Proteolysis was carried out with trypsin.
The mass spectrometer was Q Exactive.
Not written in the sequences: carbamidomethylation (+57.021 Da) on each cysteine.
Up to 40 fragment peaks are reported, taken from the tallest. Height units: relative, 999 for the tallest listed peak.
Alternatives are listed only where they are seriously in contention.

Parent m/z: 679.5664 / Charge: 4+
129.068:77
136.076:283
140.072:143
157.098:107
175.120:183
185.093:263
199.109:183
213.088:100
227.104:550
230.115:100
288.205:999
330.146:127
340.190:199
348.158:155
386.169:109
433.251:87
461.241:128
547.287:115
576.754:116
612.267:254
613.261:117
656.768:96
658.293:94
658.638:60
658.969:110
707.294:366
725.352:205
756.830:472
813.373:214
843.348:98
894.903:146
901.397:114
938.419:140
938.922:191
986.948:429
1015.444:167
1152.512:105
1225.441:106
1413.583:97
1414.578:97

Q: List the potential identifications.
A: QTSSPELPSYIVTCHNCGHGSDLR
Probability: 0.99

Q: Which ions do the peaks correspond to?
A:
* 288.21 = y(2)
* 227.10 = int. PE
* 756.83 = y(13)^2
* 986.95 = y(17)^2
* 707.29 = y(12)^2
* 136.08 = Imm-Y
* 185.09 = int. SP
* 612.27 = b(6)-H2O
* 813.37 = y(14)^2
* 725.35 = b(7)-H2O
* 340.19 = int. PEL
* 938.92 = y(16)^2 iso1
* 199.11 = int. PE-CO
* 175.12 = y(1)
* 1015.44 = y(9)
* 348.16 = int. PSY
* 894.90 = y(15)^2
* 938.42 = y(16)^2
* 461.24 = int. LPSY
* 330.15 = int. PSY-H2O
* 576.75 = y(10)^2
* 547.29 = y(5)
* 901.40 = y(8)
* 386.17 = b(4)-H2O
* 157.10 = int. SP-CO
* 1152.51 = y(10)
* 230.12 = b(2)
* 213.09 = b(2)-NH3
* 1414.58 = y(12) iso1
* 1413.58 = y(12)
* 656.77 = y(11)^2

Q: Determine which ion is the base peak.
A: The m/z 288.205 peak is y(2), meaning the last 2 residues (LR), charge 1+.

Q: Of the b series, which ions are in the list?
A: b2.

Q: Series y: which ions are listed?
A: y1, y2, y5, y8, y9, y10, y11, y12, y13, y14, y15, y16 and y17.